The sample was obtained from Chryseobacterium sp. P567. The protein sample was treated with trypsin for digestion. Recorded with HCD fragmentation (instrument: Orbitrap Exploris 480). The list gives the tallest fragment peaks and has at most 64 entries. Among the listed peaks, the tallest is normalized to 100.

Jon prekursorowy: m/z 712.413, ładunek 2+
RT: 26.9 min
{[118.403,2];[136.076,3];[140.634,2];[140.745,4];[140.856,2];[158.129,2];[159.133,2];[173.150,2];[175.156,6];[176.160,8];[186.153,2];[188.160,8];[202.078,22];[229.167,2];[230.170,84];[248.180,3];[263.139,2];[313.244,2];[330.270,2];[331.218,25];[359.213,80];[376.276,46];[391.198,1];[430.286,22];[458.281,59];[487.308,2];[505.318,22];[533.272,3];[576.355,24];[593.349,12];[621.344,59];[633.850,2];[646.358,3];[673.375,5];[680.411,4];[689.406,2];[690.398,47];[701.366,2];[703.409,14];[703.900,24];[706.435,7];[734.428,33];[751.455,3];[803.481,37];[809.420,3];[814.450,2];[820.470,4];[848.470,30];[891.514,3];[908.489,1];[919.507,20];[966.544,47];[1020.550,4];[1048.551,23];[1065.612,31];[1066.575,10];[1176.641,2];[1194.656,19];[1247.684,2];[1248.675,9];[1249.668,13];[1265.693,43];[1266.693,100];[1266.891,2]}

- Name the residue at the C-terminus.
  Lysine (K)

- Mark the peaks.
  376.276,y1
505.318,y2
576.355,y3
690.398,y4
803.481,y5
966.544,y6
1065.612,y7
359.213,b1
458.281,b2
621.344,b3
734.428,b4
848.470,b5
919.507,b6
1048.551,b7
487.308,y2-H2O
673.375,y4-NH3
331.218,a1
430.286,a2
593.349,a3
706.435,a4
820.470,a5
891.514,a6
1020.550,a7
703.409,precursor-H2O++
703.900,precursor-NH3++
263.139,int. VY
391.198,int. YLN
136.076,Y immonium
230.170,whole tag

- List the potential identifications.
  [TMT6plex]-EVYLNAEK[TMT6plex]
Confidence: 99%
Could also be: none

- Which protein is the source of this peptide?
  Anti-sigma factor (EU348_07990, A0A411DL88, Chryseobacterium indologenes), residues 198 to 205.

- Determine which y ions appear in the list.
  y1, y2, y3, y4, y5, y6 and y7.

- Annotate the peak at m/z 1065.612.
  The peak at m/z 1065.612 belongs to y7, i.e. the last 7 residues (VYLNAEK), charge 1+.